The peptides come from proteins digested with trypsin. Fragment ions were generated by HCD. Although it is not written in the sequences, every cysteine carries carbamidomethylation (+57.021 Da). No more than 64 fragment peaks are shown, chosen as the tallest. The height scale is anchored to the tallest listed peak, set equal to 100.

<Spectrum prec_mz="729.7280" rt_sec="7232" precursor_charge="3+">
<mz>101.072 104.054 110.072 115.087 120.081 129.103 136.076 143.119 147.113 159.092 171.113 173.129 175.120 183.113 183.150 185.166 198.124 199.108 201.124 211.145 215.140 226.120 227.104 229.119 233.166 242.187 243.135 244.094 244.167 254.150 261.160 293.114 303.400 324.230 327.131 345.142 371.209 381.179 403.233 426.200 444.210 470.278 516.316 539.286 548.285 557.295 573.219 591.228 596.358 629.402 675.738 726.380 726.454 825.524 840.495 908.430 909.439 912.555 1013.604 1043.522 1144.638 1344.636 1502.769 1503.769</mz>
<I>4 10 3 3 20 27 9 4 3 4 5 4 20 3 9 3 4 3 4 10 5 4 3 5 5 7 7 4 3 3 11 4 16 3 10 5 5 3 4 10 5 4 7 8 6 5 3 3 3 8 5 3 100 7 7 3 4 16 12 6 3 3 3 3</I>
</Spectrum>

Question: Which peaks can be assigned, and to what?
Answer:
y1 +R 175.120
y3 +LD 403.233
y4 +I 516.316
y5 +L 629.402
y6 +P 726.454
y7 +V 825.524
y8 +S 912.555
y9 +T 1013.604
y10 +M 1144.638
y13 +PTC 1502.769
b3 +GDA 244.094
b4 +T 345.142
b5 +V 444.210
b6 +L 557.295
b10 1043.522
b4-18 327.131
b5-18 426.200
b6-18 539.286
b13-18 1344.636
internal-PT-28 171.113
internal-TV-28 173.129
internal-TV-18 183.113
internal-PL-28 183.150
internal-PT 199.108
internal-TV 201.124
internal-PL 211.145
internal-LD 229.119
internal-LK 242.187
internal-PLI 324.230
internal-PTCMT 591.228
M immonium 104.054
y13+i 1503.769

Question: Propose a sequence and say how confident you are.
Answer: GDATVLKPTCMTSVPLILDR
Confidence in the match: very high, 99%
Competing matches: none found

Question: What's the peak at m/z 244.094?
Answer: At m/z 244.094 the ion is b3, which denotes the first 3 residues (GDA), charge 1+.

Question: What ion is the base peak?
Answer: That's y6 at m/z 726.454, in other words the last 6 residues (PLILDR), charge 1+.